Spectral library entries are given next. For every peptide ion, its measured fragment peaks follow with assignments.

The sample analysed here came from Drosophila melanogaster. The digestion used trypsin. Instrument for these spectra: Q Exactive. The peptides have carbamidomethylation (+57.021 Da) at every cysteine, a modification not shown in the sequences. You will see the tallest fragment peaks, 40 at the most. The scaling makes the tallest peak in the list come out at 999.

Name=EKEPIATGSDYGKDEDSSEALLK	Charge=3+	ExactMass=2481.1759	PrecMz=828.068
mass abundance assignment
176.019 54
178.053 283
183.149 42
195.112 32
210.025 999
211.009 458
212.020 98
212.040 79
222.123 35
226.118 40
240.134 159 b2-H2O
253.056 151
258.144 43 b2
260.196 42 y2
286.139 33
351.166 35
369.176 90 b3-H2O
387.188 165 b3
389.181 90
405.016 49
417.176 97
500.214 253
513.276 104
518.223 137
727.855 45 y13++
747.425 32 y7
819.406 35
822.401 46
857.393 44 y16++
907.917 56 y17++
928.492 73
943.433 109 y18++
999.976 33 y19++
1025.544 497
1039.505 32 y20-H2O++
1048.505 255 y20++
1104.023 48 y21-H2O++
1106.520 49 y10
1113.527 60
1291.645 36 y12
Conf.: 0.99

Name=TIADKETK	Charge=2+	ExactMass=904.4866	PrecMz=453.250
mass abundance assignment
70.066 184
72.081 240
72.716 66
74.061 124 a1
84.045 94 immonium E-H2O
84.081 172 immonium K-NH3
85.011 83
86.097 466 immonium L/I
88.040 50 immonium D
92.017 82
101.071 112
102.055 46 immonium E
104.053 92
110.071 67
115.022 44
115.087 53
120.081 110
129.102 232 y1-H2O
130.068 256
130.086 82 y1-NH3
136.075 77
143.118 55
147.113 142 y1
160.042 56
161.092 43
173.128 59
175.119 103
176.019 43
178.053 95
187.144 999 a2
193.109 46
204.134 44
210.025 222
212.040 50
215.138 148 b2
288.118 44
305.182 154
505.296 50 y4
620.321 55 y5
691.362 375 y6
Conf.: 0.98

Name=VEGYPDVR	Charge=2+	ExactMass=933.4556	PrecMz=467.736
mass abundance assignment
70.066 347 immonium P
72.081 999 immonium V
72.717 143
84.045 82 immonium E-H2O
84.081 247
85.011 222
86.097 433
92.017 246
102.055 151 immonium E
105.034 115
120.081 74
129.102 337
133.043 74
136.075 323 immonium Y
147.113 119
157.097 111
160.043 82
173.128 137
175.119 187 y1
176.020 71
178.053 145
185.092 82
201.123 645 a2
210.025 260
212.041 80
219.031 80
229.118 352 b2
235.144 171
272.172 83
274.187 682 y2
286.140 107 b3
319.011 90
424.236 126
486.266 236 y4
558.302 77
671.383 140
679.376 91
706.352 428 y6
750.407 90
835.390 143 y7
Conf.: 0.99

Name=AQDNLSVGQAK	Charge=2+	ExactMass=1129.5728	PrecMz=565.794
mass abundance assignment
84.045 288 immonium Q-NH3
84.081 519 immonium K-NH3
86.097 304 immonium L/I
89.071 656
101.071 219 immonium Q
102.055 182
110.072 185
129.102 930 y1-H2O
136.075 203
143.118 504
147.113 423 y1
155.082 187
171.113 162
175.118 246
183.076 673 b2-NH3
200.103 859 b2
218.150 355 y2
230.077 156 internal DN
244.165 566
315.130 156 b3
322.188 248
369.704 239
403.230 660 y4
451.229 283
459.255 196
479.744 135
502.297 429 y5
515.263 149
521.265 139 y10-H2O++
548.274 169
549.225 194
556.782 236
574.281 180
589.330 999 y6
614.324 334
702.414 305 y7
816.460 400 y8
914.451 141 y9-NH3
931.480 900 y9
1042.500 156
Conf.: 0.99